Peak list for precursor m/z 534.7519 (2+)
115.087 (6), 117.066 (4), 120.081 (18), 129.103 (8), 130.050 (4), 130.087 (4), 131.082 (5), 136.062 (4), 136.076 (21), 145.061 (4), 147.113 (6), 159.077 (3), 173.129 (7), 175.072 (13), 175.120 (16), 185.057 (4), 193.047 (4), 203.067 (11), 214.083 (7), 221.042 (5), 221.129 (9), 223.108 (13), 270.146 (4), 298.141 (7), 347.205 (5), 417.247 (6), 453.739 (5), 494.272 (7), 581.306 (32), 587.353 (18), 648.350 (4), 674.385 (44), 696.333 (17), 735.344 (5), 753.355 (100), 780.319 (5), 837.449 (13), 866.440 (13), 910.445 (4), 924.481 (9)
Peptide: DSIGN(deam)SFATR
Match probability: 99%
Not ruled out: none
Formula: C44H69N13O18
Monoisotopic mass: 1067.4884 Da
Mass error: +0.8 ppm
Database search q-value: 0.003
Source protein: Small ribosomal subunit protein eS4 (rps4x, Q642H9)
Residues: 212-221
Order not shown by the fragments: D1-S2, A8-T9
Fragment annotation:
m/z 175.120: y1
m/z 347.205: y3
m/z 494.272: y4
m/z 581.306: y5
m/z 696.333: y6
m/z 753.355: y7
m/z 866.440: y8
m/z 203.067: b2
m/z 735.344: y7-H2O
m/z 185.057: b2-H2O
m/z 298.141: b3-H2O
m/z 175.072: a2
m/z 120.081: imm. F

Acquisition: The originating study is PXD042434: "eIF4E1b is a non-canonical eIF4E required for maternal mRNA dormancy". The sample analysed here came from Danio rerio. Proteins were cut into peptides with trypsin. Fragmentation used: HCD.